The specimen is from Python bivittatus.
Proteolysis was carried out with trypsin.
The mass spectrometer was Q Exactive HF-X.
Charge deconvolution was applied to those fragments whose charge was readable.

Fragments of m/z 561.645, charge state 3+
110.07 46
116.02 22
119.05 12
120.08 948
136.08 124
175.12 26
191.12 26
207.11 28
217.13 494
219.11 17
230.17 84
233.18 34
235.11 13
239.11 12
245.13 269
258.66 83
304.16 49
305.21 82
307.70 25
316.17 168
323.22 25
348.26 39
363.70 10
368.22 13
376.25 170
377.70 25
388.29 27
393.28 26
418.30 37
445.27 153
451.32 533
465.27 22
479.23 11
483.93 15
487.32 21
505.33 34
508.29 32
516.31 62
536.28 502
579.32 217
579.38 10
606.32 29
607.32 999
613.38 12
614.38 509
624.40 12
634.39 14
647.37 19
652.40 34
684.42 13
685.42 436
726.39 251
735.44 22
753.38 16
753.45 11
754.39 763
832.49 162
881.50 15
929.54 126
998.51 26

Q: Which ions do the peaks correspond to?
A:
* 607.32 = b_3
* 120.08 = imm(F)
* 754.39 = b_4
* 451.32 = y_1
* 614.38 = y_2
* 536.28 = b_2
* 217.13 = internal-FP-28
* 685.42 = y_3
* 245.13 = internal-FP
* 726.39 = a_4
* 579.32 = a_3
* 376.25 = b_1
* 316.17 = internal-AFP
* 832.49 = y_4
* 929.54 = y_5
* 136.08 = imm(Y)
* 305.21 = tag ion
* 348.26 = a_1
* 508.29 = a_2
* 207.11 = internal-AY-28
* 998.51 = b_6
* 191.12 = internal-AF-28
* 307.70 = y_2^2
* 465.27 = y_5^2
* 219.11 = internal-AF
* 235.11 = internal-AY
* 479.23 = internal-PFAY

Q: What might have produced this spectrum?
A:
  [+304.2071]-AC[+57.0215]AFPFAYK[+304.2071], probability 0.99

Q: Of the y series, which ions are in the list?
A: y1, y2, y3, y4 and y5.

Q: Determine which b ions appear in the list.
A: b1, b2, b3, b4 and b6.

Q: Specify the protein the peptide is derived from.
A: Uncharacterized protein LOC103062755 (LOC103062755, A0A9F5JFA1), residues 76 to 84.

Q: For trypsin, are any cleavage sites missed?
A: There are none.